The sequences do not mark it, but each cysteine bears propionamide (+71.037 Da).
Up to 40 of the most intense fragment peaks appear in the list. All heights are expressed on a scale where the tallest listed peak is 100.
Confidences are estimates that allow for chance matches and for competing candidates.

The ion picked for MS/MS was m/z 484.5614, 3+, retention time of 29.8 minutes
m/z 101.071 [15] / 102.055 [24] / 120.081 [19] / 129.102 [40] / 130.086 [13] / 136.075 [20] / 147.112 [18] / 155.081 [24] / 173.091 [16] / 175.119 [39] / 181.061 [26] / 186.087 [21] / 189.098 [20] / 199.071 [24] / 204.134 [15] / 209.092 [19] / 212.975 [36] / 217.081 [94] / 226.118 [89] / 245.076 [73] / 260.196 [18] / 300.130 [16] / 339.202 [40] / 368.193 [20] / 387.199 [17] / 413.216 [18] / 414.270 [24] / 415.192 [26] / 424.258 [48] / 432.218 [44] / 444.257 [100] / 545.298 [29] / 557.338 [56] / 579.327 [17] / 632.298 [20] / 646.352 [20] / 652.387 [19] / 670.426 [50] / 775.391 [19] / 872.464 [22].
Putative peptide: DEIATM[Oxidation]ETINNGK
Estimated probability: 0.99
Other contenders: none
Elemental formula: C58H98N16O25S; Calculated monoisotopic mass: 1450.6610 Da; Error: +1.0 ppm; Bond coverage: 7 of 12; Protein: 4-trimethylaminobutyraldehyde dehydrogenase (ALDH9A1, Q2KJH9); Species: Bos taurus; Measured neutral mass: 1450.662 Da; Stretches of unproven order: D1-E2, I3-M6
What each peak is:
147.112: y(1)
204.134: y(2)
432.218: y(4)
545.298: y(5)
646.352: y(6)
775.391: y(7)
245.076: b(2)
129.102: y(1)-H2O
130.086: y(1)-NH3
415.192: y(4)-NH3
217.081: a(2)
102.055: immonium E
Another precursor seems to contribute: GGGQIIPTAR, charge 2, m/z 485.28; its peaks: y(1) 175.119, b(4) 300.130, b(5) 413.216, y(4) 444.257, y(5) 557.338, y(6) 670.426

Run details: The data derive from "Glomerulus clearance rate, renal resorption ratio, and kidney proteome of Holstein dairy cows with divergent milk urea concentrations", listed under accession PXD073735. Material from Bos taurus was analysed. Sample conditions: strain: German Holstein; material: kidney cortex and medulla; medium: total mixed ration, 15% crude protein. The protease here was trypsin. Data acquired on Q Exactive HF.